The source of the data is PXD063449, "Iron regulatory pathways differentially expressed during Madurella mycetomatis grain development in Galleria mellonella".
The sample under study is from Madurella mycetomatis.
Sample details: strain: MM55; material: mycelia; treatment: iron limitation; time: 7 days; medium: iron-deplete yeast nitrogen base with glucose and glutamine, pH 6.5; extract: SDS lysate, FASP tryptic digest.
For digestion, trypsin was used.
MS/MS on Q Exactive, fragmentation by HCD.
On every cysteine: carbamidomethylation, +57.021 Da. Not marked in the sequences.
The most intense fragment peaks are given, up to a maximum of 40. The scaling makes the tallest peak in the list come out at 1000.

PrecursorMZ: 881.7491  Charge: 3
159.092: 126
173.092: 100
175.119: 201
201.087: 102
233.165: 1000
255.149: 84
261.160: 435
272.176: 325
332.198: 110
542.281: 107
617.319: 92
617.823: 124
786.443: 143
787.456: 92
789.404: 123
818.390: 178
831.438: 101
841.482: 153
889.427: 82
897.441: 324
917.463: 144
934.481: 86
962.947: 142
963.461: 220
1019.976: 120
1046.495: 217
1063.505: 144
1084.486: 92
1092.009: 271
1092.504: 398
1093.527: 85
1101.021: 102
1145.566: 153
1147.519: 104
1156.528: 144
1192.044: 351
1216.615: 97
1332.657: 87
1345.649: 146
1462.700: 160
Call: FIAEGSNMGCTLEAVEVFENNRR [0.90]
PTMs: only the fixed ones
Molecular formula: C111H175N33O38S2
Calculated monoisotopic mass: 2642.2217 Da
Mass error: +1.4 ppm
Matched intensity: 73%
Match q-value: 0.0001
Protein match: Glutamate dehydrogenase (MMYC01_205744, A0A175W1X3)
Organism: Madurella mycetomatis
Neutral mass: 2642.225 Da
Matched peaks: 233.165 -> a2, 261.160 -> b2, 1092.504 -> y19²⁺ 13C, 1192.044 -> y21²⁺, 897.441 -> y15²⁺, 1092.009 -> y19²⁺, 1046.495 -> y8-NH3, 175.119 -> y1, 818.390 -> y6-NH3, 1145.566 -> y9-NH3, 1345.649 -> y11-NH3, 917.463 -> y7-NH3, 1156.528 -> y20²⁺, 1063.505 -> y18²⁺, 962.947 -> y16²⁺, 617.823 -> y10²⁺ 13C, 1019.976 -> y17²⁺, 332.198 -> b3, 542.281 -> y4-NH3, 1147.519 -> y20-H2O²⁺, 201.087 -> internal AE, 173.092 -> internal AE-CO, 1216.615 -> y10-NH3, 617.319 -> y10²⁺, 934.481 -> y7